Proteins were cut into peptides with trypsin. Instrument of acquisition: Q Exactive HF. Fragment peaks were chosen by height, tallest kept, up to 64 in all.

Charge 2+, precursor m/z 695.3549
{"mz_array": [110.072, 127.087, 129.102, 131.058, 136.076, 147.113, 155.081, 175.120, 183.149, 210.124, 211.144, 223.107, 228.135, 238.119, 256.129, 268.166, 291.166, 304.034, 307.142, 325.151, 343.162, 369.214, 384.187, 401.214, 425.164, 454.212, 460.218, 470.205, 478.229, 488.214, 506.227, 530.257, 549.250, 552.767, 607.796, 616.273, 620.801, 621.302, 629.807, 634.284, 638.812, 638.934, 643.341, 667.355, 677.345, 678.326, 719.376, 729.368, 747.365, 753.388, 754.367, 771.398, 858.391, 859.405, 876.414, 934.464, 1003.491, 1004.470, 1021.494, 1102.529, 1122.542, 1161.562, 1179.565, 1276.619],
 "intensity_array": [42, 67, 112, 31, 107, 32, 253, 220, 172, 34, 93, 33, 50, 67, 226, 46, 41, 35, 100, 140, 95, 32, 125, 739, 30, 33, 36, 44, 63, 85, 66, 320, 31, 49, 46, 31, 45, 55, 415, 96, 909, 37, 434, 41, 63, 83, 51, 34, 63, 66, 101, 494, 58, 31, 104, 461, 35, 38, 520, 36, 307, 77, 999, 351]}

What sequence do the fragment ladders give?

Precursor (2+) at m/z 695.3549: neutral mass 1388.695 Da.

y-ion ladder, read starting at the C-terminus, from H2O plus a proton (19.018):
y1 175.120: +156.102 = R
y3 401.214: +226.094 = a gap (could be E + P, in either order)
y4 530.257: +129.043 = E
y5 643.341: +113.084 = L/I
y6 771.398: +128.057 = Q
y7 934.464: +163.066 = Y
y8 1021.494: +87.030 = S
y9 1122.542: +101.048 = T
y10 1179.565: +57.023 = G
y11 1276.619: +97.054 = P
MH+ - last y ion: 113.08 = L/I

b series (read from the N-terminus; start 1.007, a proton):
b2 211.144: +210.137 = a gap (could be L/I + P, in either order)
b3 268.166: +57.022 = G
b4 369.214: +101.048 = T
b? 747.365: +378.151 = an unresolved gap

Partial sequence: LPGTSYQLE{226.094}R. Read L as L or I.

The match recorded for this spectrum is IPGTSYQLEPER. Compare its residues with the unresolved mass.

PE weighs 226.095, for the gap of 226.094.
The whole peptide comes to 1388.694 Da, against 1388.695 measured.

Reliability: very high, 99%
Marked peaks:
mz,ion
127.087,internal-PG-CO
136.076,imm. Y
155.081,internal-PG
175.120,y1+
183.149,a2+
211.144,b2+
238.119,internal-PGT-H2O
256.129,internal-PGT
268.166,b3+
343.162,internal-PGTS
369.214,b4+
384.187,y3-NH3+
401.214,y3+
506.227,internal-PGTSY
530.257,y4+
552.767,y9-H2O++
629.807,y11-H2O++
634.284,internal-PGTSYQ
638.812,y11++
643.341,y5+
719.376,a7+
747.365,b7+
753.388,y6-H2O+
754.367,y6-NH3+
771.398,y6+
934.464,y7+
1003.491,y8-H2O+
1004.470,y8-NH3+
1021.494,y8+
1122.542,y9+
1161.562,y10-H2O+
1179.565,y10+
1276.619,y11+